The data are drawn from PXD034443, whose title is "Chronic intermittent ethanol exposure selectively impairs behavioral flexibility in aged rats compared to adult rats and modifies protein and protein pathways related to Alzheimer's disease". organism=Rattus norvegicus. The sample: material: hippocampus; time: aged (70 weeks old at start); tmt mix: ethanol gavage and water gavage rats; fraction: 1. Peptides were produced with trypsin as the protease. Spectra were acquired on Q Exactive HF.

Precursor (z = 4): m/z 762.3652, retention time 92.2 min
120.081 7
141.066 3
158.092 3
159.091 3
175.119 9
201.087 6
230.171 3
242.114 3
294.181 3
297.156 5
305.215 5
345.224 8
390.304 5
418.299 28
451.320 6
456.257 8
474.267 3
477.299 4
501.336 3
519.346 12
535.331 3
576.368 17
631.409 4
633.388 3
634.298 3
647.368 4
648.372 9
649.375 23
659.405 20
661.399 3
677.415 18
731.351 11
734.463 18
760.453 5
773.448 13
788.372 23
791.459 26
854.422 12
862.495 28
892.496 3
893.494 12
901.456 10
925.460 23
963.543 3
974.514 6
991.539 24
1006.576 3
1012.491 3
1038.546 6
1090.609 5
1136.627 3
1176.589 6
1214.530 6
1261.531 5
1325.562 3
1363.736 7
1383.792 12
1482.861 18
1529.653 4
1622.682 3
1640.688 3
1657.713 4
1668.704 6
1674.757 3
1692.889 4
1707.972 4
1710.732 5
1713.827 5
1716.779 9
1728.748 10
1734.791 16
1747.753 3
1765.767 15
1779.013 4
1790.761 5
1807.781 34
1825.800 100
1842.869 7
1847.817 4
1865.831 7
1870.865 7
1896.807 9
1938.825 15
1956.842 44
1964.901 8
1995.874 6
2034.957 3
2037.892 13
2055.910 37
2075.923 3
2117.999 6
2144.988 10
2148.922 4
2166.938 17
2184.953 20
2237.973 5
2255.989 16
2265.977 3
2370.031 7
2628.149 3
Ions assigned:
y(1) +R 175.119
y(3) +GI 345.224
y(4) +E 474.267
y(5) +C(cam) 634.298
y(6) +P 731.351
y(7) +G 788.372
y(8) +I 901.456
y(10) +FQ 1176.589
y(12) +WE(ca) 1529.653
y(13) +Q 1657.713
y(14) +A 1728.748
y(15) +P 1825.800
y(16) +M 1956.842
y(17) +V 2055.910
y(18) +E 2184.953
y(19) +A 2255.989
y(20) +N 2370.031
b(1) +(tmtpro)-I 418.299
b(2) +T 519.346
b(3) +G 576.368
b(4) +T 677.415
b(5) +N 791.459
b(6) +A 862.495
b(7) +E 991.539
b(8) +V 1090.609
b(14) 1870.865
y(1)-NH3 158.092
y(4)-H2O 456.257
y(9)-NH3 1012.491
y(11)-H2O 1325.562
y(13)-NH3 1640.688
y(14)-H2O 1710.732
y(15)-H2O 1807.781
y(16)-H2O 1938.825
y(17)-H2O 2037.892
y(18)-H2O 2166.938
y(19)-H2O 2237.973
b(2)-H2O 501.336
b(4)-H2O 659.405
b(5)-H2O 773.448
b(7)-NH3 974.514
a(1) 390.304
a(7) 963.543
a(14) 1842.869
int AE 201.087
int PAQ 297.156
immonium F 120.081
immonium W 159.091
tag ion 305.215
Suggested sequence: (tmtpro)-ITGTNAEVMPAQWEFQIGPC(cam)EGIR with a calcium ion in place of two protons (+37.947 Da) (unlocalised)
Conf.: 0.90
Other possibilities: none in contention